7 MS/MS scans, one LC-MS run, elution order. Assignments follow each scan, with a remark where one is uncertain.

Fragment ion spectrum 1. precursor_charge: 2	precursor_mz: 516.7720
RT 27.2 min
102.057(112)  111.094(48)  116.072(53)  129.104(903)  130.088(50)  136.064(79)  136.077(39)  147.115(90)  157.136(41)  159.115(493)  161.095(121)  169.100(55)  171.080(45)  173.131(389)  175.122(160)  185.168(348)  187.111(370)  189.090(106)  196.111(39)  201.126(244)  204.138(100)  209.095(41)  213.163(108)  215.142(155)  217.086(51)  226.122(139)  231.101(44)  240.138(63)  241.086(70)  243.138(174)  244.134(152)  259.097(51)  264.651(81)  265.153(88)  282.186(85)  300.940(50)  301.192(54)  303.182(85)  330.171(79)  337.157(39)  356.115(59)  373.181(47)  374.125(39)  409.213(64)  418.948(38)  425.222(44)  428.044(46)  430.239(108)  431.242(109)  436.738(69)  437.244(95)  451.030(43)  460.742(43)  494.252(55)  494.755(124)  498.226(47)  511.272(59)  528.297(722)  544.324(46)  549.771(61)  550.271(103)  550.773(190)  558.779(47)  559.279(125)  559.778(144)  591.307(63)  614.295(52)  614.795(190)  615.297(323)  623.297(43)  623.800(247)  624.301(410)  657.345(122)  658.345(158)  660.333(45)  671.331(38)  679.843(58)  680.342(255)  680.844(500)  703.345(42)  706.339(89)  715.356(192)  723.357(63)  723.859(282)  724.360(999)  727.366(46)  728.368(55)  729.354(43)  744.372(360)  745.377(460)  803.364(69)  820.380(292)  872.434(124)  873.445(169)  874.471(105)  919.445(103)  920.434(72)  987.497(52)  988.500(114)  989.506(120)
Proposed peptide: IVNN(+0.98)ESEVK
Certainty: 75%
Also possible: anything else (prob. 25%)
Peak assignments:
102.057	Imm-E
129.104	y1-H2O
130.088	y1-NH3
147.115	y1
185.168	a2
213.163	b2
591.307	y5
706.339	y6
820.380	y7
919.445	y8

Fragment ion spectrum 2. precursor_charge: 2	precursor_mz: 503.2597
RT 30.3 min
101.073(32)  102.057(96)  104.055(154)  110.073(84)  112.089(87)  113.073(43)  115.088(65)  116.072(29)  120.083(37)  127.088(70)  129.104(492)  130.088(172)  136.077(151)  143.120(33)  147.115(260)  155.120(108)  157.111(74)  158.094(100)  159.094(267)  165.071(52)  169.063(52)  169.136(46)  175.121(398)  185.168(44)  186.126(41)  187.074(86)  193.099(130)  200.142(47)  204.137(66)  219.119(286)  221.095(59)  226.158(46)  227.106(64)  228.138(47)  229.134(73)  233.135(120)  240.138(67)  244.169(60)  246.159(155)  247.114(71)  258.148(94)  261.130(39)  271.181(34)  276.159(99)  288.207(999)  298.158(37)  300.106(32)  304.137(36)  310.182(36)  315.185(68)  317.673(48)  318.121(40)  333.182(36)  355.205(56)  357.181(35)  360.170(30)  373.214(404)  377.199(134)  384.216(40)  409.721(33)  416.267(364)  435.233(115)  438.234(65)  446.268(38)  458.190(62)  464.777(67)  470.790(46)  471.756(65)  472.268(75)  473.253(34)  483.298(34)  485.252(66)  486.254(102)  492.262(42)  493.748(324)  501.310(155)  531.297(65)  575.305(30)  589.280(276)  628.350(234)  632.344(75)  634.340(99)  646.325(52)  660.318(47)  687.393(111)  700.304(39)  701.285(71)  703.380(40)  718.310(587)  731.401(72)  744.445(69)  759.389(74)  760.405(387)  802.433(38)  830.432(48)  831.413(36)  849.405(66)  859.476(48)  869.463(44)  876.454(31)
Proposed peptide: EGMWKPEK with an M+1 precursor
Certainty: 90%
Peak assignments:
102.057	a1
104.055	Imm-M
129.104	y1-H2O
130.088	y1-NH3
147.115	y1
159.094	Imm-W
169.063	b2-H2O
187.074	b2
258.148	y2-H2O
276.159	y2
300.106	b3-H2O
355.205	y3-H2O
373.214	y3
409.721	y6++
438.234	y7++
483.298	y4-H2O
493.748	precursor-H2O++
501.310	y4
687.393	y5

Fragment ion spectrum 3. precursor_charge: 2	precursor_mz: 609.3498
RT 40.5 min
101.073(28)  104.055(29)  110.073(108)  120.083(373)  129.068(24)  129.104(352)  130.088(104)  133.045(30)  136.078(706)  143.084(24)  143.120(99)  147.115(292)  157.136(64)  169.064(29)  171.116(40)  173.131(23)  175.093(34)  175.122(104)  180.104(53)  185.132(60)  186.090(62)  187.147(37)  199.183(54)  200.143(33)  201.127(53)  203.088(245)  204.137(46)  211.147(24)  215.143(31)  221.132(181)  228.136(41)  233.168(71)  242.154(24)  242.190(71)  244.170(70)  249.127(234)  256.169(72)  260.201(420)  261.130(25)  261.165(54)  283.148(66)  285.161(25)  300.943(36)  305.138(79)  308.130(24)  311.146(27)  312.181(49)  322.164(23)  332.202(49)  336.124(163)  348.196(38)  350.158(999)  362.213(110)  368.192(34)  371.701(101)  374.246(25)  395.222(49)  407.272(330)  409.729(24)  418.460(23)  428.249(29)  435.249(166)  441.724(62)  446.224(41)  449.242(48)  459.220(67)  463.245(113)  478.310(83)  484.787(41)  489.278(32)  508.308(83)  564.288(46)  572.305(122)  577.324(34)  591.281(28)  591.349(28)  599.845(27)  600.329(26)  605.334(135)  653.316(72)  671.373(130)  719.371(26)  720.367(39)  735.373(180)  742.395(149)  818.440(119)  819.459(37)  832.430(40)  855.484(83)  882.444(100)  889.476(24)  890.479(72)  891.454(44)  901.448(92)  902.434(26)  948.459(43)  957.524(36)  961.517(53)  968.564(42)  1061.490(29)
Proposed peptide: TFLLHGVTGSGK with an M+1 precursor
Certainty: 99%
Peak assignments:
110.073	Imm-H
120.083	Imm-F
129.104	y1-H2O
130.088	y1-NH3
147.115	y1
204.137	y2
221.132	a2
249.127	b2
348.196	y4
362.213	b3
371.701	y8++
374.246	int FLL
428.249	y9++
435.249	b8++
449.242	y5
484.787	y10++
599.845	precursor-H2O++
600.329	precursor-NH3++
605.334	y7
742.395	y8
855.484	y9
968.564	y10

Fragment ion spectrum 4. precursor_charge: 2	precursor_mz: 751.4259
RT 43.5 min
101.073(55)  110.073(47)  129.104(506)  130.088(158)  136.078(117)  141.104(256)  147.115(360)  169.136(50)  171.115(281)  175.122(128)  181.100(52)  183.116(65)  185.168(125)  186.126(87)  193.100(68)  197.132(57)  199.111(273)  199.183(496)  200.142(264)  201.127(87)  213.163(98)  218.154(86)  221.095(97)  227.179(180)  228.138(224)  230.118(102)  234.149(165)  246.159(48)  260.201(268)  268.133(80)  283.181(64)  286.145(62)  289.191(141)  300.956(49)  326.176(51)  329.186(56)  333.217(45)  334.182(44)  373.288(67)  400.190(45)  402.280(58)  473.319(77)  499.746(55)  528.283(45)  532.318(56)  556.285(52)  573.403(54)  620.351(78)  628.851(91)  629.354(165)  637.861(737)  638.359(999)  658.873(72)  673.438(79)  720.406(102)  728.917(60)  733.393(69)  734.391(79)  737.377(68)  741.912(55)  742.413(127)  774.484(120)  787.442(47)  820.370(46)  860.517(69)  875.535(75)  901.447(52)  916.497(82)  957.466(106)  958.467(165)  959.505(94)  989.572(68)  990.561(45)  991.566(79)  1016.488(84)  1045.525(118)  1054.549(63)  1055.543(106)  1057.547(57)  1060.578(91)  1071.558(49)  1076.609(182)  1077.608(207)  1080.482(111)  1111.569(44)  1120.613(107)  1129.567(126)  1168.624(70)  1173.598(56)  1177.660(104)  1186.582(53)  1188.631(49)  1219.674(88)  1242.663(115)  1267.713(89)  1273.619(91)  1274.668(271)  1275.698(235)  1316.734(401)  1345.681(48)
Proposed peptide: K(+57.02)PVEMTGESLIIK
Certainty: 70%
Also possible: (+57.02)-KPVEMTGESLIIK (prob. 15%)
Same sequence; the site is what is uncertain.
Peak assignments for the first candidate:
129.104	y1-H2O
130.088	y1-NH3
147.115	y1
260.201	y2
283.181	b2
373.288	y3
499.746	b9-H2O++
556.285	b10-H2O++
573.403	y5
658.873	y12++
860.517	y8
991.566	y9
1016.488	b9
1111.569	b10-H2O
1120.613	y10
1129.567	b10
1219.674	y11
1242.663	b11
1316.734	y12

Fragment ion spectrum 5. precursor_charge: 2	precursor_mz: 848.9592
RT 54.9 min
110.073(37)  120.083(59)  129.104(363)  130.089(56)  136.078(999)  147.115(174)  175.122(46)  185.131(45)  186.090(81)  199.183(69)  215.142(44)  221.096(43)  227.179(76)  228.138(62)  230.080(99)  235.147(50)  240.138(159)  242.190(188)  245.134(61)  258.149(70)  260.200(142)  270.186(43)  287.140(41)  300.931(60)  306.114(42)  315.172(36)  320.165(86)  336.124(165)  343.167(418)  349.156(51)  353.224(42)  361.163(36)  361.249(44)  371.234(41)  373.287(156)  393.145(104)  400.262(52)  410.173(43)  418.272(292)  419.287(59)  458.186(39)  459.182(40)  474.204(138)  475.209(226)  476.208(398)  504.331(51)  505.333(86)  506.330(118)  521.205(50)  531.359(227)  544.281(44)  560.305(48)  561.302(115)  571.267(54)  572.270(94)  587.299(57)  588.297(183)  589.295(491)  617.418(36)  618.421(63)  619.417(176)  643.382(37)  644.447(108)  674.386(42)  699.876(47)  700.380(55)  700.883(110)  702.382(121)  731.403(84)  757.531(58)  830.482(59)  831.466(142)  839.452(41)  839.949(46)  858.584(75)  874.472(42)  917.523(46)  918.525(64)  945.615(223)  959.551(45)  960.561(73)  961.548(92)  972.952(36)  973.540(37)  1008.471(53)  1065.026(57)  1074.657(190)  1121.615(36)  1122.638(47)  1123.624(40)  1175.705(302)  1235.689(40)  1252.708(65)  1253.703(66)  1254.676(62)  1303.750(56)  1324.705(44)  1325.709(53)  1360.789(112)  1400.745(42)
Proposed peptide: DGYGQTESTLIIGTLK with an M+1 precursor
Certainty: 99%
Peak assignments:
129.104	y1-H2O
130.089	y1-NH3
136.078	Imm-Y
147.115	y1
242.190	y2-H2O
260.200	y2
287.140	int GQT
336.124	b3
349.156	int YGQ
361.249	y3
393.145	b4
400.262	y4-H2O
418.272	y4
521.205	b5
531.359	y5
643.382	y12-H2O++
644.447	y6
757.531	y7
839.452	precursor-H2O++
839.949	precursor-NH3++
858.584	y8
945.615	y9
1074.657	y10
1175.705	y11
1360.789	y13

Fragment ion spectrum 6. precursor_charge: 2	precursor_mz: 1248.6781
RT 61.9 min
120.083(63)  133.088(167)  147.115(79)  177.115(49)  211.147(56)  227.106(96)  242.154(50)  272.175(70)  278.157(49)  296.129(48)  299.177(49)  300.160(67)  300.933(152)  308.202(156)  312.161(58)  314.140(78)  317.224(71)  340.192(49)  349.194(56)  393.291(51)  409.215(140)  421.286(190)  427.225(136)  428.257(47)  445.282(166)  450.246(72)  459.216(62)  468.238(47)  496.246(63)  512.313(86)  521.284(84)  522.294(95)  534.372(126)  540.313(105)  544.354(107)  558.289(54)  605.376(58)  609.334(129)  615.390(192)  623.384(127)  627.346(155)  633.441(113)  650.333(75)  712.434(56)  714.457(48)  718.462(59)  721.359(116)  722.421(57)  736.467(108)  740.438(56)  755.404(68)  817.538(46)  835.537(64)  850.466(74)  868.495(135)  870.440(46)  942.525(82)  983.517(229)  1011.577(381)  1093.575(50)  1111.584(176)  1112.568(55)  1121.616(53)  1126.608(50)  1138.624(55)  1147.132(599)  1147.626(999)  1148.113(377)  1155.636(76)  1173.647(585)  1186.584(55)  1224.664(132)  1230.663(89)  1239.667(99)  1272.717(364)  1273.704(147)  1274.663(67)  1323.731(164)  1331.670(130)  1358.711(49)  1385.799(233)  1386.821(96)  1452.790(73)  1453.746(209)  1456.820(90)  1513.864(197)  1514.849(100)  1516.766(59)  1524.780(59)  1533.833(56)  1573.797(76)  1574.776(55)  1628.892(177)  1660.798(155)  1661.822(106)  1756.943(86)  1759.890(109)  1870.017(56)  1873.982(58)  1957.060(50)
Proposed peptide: TTPPLIIVSGGQGPDELVAEATAMK with an M+1 precursor
Certainty: 90%
Peak assignments:
147.115	y1
278.157	y2
300.160	b3
308.202	int PPL
349.194	y3
421.286	int PPLI
450.246	y4
521.284	y5
534.372	int PPLII
605.376	b6-H2O
623.384	b6
633.441	int PPLIIV
650.333	y6
718.462	b7-H2O
721.359	y7
736.467	b7
817.538	b8-H2O
835.537	b8
1138.624	y23-NH3++
1147.132	y23++
1147.626	y23++ M+1
1239.667	precursor-NH3++
1274.663	y12
1331.670	y13
1516.766	y15
1573.797	y16
1660.798	y17
1756.943	b18-H2O
1759.890	y18
1957.060	b20-H2O

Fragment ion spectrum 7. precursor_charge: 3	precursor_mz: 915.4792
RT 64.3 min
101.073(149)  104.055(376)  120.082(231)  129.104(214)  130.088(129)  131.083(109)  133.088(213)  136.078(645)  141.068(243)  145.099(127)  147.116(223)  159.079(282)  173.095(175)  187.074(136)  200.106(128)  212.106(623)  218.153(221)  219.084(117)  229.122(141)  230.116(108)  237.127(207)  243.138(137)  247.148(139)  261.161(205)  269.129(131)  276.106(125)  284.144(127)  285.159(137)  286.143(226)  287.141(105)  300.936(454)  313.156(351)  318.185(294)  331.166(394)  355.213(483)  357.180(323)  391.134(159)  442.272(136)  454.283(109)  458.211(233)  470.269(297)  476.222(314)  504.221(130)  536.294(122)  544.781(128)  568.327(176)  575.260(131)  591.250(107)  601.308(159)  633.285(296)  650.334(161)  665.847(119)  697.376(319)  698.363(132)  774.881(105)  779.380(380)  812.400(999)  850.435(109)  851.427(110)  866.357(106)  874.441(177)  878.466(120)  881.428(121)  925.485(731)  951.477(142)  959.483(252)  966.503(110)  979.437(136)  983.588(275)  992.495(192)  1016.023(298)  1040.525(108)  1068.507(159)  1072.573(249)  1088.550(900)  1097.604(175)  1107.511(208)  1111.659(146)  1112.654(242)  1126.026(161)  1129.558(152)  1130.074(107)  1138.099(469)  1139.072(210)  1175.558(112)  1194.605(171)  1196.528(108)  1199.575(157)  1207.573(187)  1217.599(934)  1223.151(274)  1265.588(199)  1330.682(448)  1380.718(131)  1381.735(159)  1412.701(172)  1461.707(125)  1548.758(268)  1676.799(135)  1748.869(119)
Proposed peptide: ADLGLMLLRPELSDLN(+0.98)NVENQFNK
Certainty: 95%
Peak assignments:
101.073	Imm-Q
104.055	Imm-M
120.082	Imm-F
129.104	y1-H2O
130.088	y1-NH3
131.083	y2++
147.116	y1
159.079	a2
187.074	b2
261.161	y2
286.143	int DLG
357.180	b4
442.272	a5
470.269	b5
536.294	y4
601.308	b6
650.334	y5
779.380	y6
878.466	y7
881.428	y15++
925.485	b17-NH3++
959.483	y16++
983.588	b9
992.495	y8
1016.023	y17++
1072.573	y18++
1107.511	y9
1129.558	y19-NH3++
1138.099	y19++
1223.151	y21++

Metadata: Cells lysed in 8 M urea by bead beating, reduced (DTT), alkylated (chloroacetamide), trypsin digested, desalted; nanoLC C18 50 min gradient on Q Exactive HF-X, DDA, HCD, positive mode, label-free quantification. Recorded for this sample: material: bacterial cells; medium: meat simulation medium; time: exponential growth phase. Digestion protease: trypsin. The spectra come from Q Exactive HF-X, and fragmentation was by HCD.